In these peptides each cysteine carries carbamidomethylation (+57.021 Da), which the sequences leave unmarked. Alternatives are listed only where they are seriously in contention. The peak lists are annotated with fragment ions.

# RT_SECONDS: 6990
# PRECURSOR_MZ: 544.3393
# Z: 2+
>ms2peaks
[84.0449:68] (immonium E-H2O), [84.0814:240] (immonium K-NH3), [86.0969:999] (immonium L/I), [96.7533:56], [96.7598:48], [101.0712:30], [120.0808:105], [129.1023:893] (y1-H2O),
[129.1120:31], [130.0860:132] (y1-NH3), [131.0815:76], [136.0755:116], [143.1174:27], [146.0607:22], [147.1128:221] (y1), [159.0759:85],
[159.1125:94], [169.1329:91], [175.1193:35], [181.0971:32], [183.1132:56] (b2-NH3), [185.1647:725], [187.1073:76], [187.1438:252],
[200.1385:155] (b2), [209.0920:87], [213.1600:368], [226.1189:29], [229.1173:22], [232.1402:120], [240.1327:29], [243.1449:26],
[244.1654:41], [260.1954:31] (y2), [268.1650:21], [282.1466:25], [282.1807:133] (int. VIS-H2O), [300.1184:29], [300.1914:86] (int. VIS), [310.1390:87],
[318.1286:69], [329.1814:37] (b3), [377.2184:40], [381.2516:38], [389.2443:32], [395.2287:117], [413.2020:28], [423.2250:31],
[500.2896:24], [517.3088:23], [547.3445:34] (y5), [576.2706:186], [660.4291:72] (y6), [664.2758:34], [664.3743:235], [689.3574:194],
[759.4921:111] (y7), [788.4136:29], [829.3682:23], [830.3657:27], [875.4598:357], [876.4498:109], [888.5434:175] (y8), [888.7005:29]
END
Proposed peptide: AKEVISSILK (confident, 99%)
Mods: none
Mass error: -0.7 ppm
Intensity explained: 44%
Bond coverage: 6 of 9
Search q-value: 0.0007
Source protein: Elongation factor 1-gamma (TRIADDRAFT_63207, B3RJK0)
Location: 146-155
Measured neutral mass: 1086.664 Da

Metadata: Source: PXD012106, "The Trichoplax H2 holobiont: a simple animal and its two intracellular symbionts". Taxon: Trichoplax sp. H2. Sample details: material: whole animals. Proteins were subjected to digestion with trypsin. For these measurements the instrument was Q Exactive and fragmentation was done by HCD.